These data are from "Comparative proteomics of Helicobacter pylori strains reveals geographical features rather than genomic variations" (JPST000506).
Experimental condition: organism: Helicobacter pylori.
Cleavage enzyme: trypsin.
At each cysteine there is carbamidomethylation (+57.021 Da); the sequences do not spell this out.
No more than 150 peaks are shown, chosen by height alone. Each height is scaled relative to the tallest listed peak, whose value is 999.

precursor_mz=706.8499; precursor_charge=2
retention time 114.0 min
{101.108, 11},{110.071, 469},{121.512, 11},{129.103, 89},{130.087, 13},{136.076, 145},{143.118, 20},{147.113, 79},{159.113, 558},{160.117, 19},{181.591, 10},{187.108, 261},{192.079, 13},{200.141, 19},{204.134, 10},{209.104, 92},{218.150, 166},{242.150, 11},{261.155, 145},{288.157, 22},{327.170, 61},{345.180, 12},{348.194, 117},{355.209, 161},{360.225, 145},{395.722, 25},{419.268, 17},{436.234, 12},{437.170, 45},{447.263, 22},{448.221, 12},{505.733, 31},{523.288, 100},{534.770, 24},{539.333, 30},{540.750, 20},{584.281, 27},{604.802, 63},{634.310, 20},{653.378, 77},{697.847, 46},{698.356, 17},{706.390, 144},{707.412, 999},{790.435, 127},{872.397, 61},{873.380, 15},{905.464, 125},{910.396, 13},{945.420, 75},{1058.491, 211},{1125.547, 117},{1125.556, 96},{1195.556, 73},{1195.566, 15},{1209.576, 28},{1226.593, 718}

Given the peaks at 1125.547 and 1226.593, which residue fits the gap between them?
The difference is 101.046, which corresponds to threonine (T), residue mass 101.048.

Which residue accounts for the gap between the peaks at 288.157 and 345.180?
They sit 57.023 apart, and that matches glycine (G) (residue mass 57.021).

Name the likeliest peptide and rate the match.
SVTGYDHNALHAK
How sure: very strong, 99%

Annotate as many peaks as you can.
1226.593: y11, 159.113: a2, 110.071: Imm-H, 187.108: b2, 1058.491: b10, 218.150: y2, 355.209: y3, 136.076: Imm-Y, 790.435: y7, 905.464: y8, 1125.547: y10, 209.104: int(HA), 129.103: y1-18, 147.113: y1, 653.378: y6, 945.420: b9, 1195.556: b11, 604.802: y11-18(2+), 327.170: b4-18, 697.847: prec-18(2+), 437.170: int(TGYD), 539.333: y5, 1209.576: y11-17, 395.722: y7(2+), 534.770: y9(2+), 288.157: b3, 200.141: y2-18, 160.117: a2 iso1, 130.087: y1-17, 345.180: b4, 436.234: int(HNAL), 101.108: Imm-K

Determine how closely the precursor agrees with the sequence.
m/z calculated: 706.8495. Resulting error: +0.6 ppm.

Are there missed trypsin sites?
The peptide contains none.